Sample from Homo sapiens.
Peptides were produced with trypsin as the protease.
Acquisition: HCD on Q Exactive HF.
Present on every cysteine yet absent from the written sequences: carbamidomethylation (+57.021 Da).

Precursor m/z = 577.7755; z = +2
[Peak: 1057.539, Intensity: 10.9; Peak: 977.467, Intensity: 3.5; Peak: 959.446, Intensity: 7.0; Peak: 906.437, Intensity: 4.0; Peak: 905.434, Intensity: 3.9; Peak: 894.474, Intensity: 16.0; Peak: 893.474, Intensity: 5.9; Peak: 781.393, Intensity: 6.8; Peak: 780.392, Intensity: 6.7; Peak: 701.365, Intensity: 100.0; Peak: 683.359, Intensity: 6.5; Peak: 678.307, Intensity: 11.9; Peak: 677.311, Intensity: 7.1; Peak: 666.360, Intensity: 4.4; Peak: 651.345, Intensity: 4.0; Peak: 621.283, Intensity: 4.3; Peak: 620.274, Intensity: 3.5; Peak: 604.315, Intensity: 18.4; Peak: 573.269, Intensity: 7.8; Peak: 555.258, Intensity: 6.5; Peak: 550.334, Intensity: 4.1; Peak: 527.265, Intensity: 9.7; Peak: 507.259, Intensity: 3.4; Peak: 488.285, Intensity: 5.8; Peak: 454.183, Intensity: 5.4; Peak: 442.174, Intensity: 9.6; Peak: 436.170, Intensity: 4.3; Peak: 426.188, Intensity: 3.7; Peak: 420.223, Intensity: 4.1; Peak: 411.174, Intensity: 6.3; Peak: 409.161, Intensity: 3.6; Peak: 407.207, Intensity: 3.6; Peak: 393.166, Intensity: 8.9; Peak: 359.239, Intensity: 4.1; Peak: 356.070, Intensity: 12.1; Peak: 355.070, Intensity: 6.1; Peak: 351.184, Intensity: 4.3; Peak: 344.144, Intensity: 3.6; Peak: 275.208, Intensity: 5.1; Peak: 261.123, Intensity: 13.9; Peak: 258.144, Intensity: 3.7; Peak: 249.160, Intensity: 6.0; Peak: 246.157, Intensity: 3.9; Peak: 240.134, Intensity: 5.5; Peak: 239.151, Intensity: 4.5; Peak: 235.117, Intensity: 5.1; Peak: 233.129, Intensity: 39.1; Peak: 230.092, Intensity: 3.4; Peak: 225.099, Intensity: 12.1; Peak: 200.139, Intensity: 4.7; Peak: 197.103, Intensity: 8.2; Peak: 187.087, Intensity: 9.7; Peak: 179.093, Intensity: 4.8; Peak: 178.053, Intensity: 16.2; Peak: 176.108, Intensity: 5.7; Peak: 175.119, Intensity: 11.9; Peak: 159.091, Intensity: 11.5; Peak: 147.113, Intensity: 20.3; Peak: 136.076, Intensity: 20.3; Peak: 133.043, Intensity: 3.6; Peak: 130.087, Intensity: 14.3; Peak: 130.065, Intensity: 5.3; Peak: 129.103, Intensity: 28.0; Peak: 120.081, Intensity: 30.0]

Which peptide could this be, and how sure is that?
[+43.0058]-WSHPPSCIK
Certainty: strong

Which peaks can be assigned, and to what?
m/z 129.103: y1-H2O
m/z 130.087: y1-NH3
m/z 133.043: imm C(cam)
m/z 147.113: y1
m/z 159.091: imm W
m/z 230.092: b1
m/z 351.184: y6²⁺
m/z 420.223: y3
m/z 426.188: a3
m/z 436.170: b3-H2O
m/z 442.174: internal PPSC
m/z 454.183: b3
m/z 507.259: y4
m/z 555.258: internal PPSCI
m/z 604.315: y5
m/z 683.359: y6-H2O
m/z 701.365: y6

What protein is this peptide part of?
Complement factor H (CFH, P08603), residues 978 to 986.